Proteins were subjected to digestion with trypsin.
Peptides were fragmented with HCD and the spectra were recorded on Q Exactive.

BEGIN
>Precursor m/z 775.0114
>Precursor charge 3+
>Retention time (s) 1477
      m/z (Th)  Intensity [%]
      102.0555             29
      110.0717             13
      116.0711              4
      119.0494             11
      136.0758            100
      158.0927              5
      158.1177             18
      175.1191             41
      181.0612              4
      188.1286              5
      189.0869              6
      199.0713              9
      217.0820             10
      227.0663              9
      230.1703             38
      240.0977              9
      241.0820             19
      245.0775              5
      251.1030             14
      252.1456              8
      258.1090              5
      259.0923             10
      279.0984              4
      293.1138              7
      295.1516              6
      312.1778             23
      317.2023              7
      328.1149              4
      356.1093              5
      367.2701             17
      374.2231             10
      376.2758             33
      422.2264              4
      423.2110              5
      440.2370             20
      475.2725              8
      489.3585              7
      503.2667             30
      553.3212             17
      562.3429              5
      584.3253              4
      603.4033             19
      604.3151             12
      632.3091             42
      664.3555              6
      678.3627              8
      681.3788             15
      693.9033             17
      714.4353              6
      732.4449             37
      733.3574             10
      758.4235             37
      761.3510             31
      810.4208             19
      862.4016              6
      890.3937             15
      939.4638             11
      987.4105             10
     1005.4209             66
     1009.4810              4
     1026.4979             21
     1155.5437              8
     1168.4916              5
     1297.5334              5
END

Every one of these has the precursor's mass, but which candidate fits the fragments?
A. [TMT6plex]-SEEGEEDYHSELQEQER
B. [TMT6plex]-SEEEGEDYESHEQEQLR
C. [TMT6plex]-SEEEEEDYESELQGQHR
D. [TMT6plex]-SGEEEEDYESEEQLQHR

Which one? D, [TMT6plex]-SGEEEEDYESEEQLQHR.

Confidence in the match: firm, 99%
Peak labels: {"102.0555": "Imm-E", "110.0717": "Imm-H", "136.0758": "Imm-Y", "158.0927": "y1-17", "175.1191": "y1", "189.0869": "int(ES-28)", "199.0713": "int(ES-18)", "217.0820": "int(ES)", "227.0663": "int(ED-18)", "230.1703": "intact tag", "240.0977": "int(EQ-18)", "241.0820": "int(EE-18)", "245.0775": "int(ED)", "251.1030": "int(DY-28)", "258.1090": "int(EQ)", "259.0923": "int(EE)", "279.0984": "int(DY)", "293.1138": "int(YE)", "295.1516": "y2-17", "312.1778": "y2", "317.2023": "b1", "374.2231": "b2", "422.2264": "y3-18", "423.2110": "y3-17", "440.2370": "y3", "475.2725": "a3", "503.2667": "b3", "553.3212": "y4", "604.3151": "a4", "632.3091": "b4", "664.3555": "y5-17", "681.3788": "y5", "733.3574": "a5", "761.3510": "b5", "810.4208": "y6", "862.4016": "a6", "890.3937": "b6", "939.4638": "y7", "987.4105": "b7-18", "1005.4209": "b7", "1026.4979": "y8", "1155.5437": "y9", "1168.4916": "b8", "1297.5334": "b9"}